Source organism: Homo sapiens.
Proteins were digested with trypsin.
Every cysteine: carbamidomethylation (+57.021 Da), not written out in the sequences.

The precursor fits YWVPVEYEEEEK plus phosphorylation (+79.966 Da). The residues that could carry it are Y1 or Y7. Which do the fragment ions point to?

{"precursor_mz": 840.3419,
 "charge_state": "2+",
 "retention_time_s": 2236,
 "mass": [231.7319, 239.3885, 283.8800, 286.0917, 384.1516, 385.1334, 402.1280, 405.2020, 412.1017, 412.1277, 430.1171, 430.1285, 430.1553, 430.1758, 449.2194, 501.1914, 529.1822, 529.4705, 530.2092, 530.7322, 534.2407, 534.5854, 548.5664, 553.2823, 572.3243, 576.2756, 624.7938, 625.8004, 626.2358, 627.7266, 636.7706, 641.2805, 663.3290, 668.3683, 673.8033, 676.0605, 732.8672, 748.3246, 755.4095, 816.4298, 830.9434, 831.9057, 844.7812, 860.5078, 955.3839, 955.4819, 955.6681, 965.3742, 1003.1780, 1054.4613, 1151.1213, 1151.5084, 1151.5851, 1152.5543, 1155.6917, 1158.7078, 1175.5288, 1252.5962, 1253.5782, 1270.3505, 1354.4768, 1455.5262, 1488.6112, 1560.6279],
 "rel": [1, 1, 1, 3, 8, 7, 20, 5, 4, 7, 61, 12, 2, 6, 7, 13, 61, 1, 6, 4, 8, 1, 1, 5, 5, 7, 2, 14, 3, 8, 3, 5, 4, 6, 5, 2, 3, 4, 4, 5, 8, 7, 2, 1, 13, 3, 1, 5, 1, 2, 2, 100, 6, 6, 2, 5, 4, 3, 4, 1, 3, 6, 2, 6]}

ion(s): b2 at 430.1171, b3 at 529.1822 and y9 at 1151.5084 | fits: Y1 | does not fit: Y7. The answer is Y1, corresponding to Y[+79.9663]WVPVEYEEEEK.

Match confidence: 0.90
Labelled peaks: {"a2": 402.1280, "y3": 405.2020, "b2-H2O": 412.1017, "b2": 430.1171, "a3": 501.1914, "b3": 529.1822, "y4": 534.2407, "y10²⁺": 625.8004, "b4": 626.2358, "y7": 955.3839, "y8": 1054.4613, "y9": 1151.5084}